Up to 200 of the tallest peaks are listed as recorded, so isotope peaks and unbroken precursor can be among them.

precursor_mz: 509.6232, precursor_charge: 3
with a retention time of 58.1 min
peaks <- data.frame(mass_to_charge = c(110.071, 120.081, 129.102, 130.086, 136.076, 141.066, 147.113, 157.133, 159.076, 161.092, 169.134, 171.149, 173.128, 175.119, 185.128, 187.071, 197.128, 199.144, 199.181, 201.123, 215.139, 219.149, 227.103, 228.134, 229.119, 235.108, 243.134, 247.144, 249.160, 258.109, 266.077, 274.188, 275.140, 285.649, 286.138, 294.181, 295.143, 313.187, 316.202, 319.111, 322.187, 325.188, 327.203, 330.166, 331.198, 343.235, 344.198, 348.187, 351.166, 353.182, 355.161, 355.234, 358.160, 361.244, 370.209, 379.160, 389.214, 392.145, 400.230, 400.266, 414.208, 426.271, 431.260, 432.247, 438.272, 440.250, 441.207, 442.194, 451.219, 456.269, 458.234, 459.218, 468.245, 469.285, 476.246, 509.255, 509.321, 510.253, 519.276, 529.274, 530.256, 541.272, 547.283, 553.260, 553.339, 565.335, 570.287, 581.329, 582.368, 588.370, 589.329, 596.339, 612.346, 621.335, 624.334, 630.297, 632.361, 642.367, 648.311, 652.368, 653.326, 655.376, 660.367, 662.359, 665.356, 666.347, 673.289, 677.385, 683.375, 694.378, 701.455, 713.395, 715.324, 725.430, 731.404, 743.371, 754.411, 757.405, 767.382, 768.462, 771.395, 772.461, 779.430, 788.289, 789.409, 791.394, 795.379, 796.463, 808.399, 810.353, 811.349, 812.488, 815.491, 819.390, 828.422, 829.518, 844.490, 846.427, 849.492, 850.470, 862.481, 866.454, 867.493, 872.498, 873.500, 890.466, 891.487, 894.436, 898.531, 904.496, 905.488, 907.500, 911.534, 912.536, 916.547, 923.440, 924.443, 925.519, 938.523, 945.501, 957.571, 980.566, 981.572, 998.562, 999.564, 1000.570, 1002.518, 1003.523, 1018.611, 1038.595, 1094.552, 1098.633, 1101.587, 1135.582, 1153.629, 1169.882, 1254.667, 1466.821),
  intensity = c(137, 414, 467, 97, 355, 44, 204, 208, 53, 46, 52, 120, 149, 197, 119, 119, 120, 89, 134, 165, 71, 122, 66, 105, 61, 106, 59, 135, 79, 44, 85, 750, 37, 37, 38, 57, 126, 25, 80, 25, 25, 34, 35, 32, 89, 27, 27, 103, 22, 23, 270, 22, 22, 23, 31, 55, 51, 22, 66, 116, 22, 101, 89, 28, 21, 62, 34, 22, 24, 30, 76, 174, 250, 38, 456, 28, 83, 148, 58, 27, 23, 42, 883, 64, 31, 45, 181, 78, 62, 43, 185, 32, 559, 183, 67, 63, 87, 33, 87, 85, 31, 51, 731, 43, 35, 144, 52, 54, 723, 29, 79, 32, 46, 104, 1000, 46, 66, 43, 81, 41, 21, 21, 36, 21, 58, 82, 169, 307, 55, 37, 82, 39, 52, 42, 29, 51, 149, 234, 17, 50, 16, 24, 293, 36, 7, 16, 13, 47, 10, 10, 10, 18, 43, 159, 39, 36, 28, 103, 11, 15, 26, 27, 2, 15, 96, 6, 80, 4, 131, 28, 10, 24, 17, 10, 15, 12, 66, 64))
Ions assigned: y1 = 147.11, y3 = 348.19, y4 = 476.25, y5 = 589.33, y6 = 660.37, y7 = 789.41, y8 = 846.43, y9 = 945.50, y10 = 1002.52, y11 = 1101.59, b2 = 199.14, b4 = 426.27, b9 = 867.49, b10 = 938.52, y1-H2O = 129.10, y1-NH3 = 130.09, y4-H2O = 458.23, y4-NH3 = 459.22, y7-H2O = 771.40, y8-H2O = 828.42, b6-NH3 = 565.34, b9-NH3 = 850.47, a2 = 171.15, GEA internal = 258.11, VGE internal = 286.14, AIQ internal = 313.19, VIN internal = 327.20, NVGV internal = 370.21, y10 M+1 = 1003.52
Peptide candidates:
#1 VVINVGVGEAIQNSK 0.99
Formula: C66H115N19O22; Bond coverage: 11 of 14; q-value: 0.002; Stretches of unproven order: I3-N4, N13-S14

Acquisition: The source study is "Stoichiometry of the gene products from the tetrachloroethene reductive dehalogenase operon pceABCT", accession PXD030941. Cleavage enzyme: trypsin. The mass spectrometer was Orbitrap Exploris 480.